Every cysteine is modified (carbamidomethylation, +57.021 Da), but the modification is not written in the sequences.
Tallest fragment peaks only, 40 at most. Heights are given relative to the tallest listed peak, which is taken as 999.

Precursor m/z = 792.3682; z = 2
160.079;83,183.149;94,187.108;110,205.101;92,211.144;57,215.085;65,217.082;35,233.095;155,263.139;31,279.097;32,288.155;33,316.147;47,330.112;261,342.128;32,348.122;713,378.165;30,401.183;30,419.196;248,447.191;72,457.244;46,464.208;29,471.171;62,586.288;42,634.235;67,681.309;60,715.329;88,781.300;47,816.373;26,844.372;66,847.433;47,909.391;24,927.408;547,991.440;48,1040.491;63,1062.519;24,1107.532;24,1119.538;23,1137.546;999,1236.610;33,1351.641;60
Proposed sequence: MTDVPLPDEEYFK [almost certain, 99%]
PTMs: none; Formula: C72H106N14O24S; Share of listed intensity explained: 87%; Bond coverage: 8 of 12; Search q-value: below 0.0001; Protein match: Putative arsenical pump-driving ATPase 1 (arsA1, O66908); Species: Aquifex aeolicus; Neutral mass: 1582.722 Da; Residues whose order the peaks leave open: M1-T2, P7-D8, Y11-K13
Fragment ions: 183.149 PL-CO internal; 205.101 a2; 211.144 PL internal; 215.085 b2-H2O; 217.082 TD internal; 233.095 b2; 316.147 TDV internal; 330.112 b3-H2O; 342.128 PDE internal; 348.122 b3; 419.196 a4; 447.191 b4; 457.244 y3; 464.208 y7^2+; 471.171 PDEE internal; 586.288 y4; 634.235 PDEEY internal; 681.309 PLPDEE internal; 715.329 y5; 781.300 PDEEYF internal; 909.391 y7-H2O; 927.408 y7; 1040.491 y8; 1119.538 y9-H2O; 1137.546 y9; 1236.610 y10; 1351.641 y11

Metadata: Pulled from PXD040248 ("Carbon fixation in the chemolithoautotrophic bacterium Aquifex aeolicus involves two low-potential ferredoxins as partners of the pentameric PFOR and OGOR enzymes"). The biological material was derived from Aquifex aeolicus. Experimental condition: strain: VF5; material: cells; medium: SME mineral medium with thiosulfate under H2/CO2; time: late exponential phase; extract: total protein extract (5% SDS), S-Trap digestion. Enzyme used for proteolysis: trypsin. Mass spectrometer: Q Exactive. Fragmentation method: HCD.